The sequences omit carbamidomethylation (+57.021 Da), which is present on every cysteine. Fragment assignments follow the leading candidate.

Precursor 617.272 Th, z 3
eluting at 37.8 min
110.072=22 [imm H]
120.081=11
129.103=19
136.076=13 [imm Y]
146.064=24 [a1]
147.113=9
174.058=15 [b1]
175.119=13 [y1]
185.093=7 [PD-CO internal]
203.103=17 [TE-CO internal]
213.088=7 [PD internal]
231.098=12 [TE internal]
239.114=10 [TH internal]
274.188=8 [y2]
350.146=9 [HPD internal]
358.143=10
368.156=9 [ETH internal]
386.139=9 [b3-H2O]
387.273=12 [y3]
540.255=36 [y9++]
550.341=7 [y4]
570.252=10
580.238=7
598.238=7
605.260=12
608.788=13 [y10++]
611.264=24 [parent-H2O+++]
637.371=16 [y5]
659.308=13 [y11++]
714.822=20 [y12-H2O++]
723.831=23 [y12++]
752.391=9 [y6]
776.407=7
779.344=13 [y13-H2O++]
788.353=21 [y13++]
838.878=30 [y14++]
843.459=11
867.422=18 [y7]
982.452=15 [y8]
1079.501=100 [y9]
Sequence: [+42.0106]-MTEETHPDDDSYIVR
How sure: 0.99
Chemical formula: C77H116N20O31S
Intensity explained: 84%
Backbone bonds with an ion: 14 of 14
Source protein: Sprouty-related, EVH1 domain-containing protein 2 (SPRED2, Q7Z698)
Position in protein: 1-15
Protein's organism: Homo sapiens
Measured neutral mass: 1848.794 Da
Residues the ladder does not order: none

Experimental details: The sample was sourced from Homo sapiens. Digestion: trypsin. Fragmentation was carried out by HCD.